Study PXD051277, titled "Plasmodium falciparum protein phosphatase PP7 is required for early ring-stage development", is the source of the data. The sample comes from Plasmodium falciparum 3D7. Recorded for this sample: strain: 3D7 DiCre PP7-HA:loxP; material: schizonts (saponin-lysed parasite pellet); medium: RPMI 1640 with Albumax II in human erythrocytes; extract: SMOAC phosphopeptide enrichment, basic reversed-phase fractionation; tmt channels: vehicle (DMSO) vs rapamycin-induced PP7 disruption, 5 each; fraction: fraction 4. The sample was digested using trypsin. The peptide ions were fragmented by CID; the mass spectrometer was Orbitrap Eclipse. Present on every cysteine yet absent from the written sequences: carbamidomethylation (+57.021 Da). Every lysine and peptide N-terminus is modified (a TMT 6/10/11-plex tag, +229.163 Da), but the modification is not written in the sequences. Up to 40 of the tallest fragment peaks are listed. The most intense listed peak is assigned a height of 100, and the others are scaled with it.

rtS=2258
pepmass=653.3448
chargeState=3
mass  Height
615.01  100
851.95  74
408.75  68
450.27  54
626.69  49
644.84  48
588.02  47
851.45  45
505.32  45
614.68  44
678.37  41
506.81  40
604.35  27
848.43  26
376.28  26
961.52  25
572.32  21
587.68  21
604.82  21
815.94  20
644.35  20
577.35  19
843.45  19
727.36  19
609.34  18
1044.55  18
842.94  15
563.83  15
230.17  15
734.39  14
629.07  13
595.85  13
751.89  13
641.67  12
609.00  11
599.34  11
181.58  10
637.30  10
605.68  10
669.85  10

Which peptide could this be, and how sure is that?
NKDT(+79.97)INNDEK
P(correct): 0.99

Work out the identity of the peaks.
{"y1": 376.28, "y2": 505.32, "y4": 734.39, "y5": 848.43, "y6": 961.52, "b3++": 408.75, "b8++": 727.36, "y7-H3PO4": 1044.55, "b4-H3PO4++": 450.27, "b5-H3PO4++": 506.81, "b6-H3PO4++": 563.83, "b8-H3PO4++": 678.37, "tag ion": 230.17}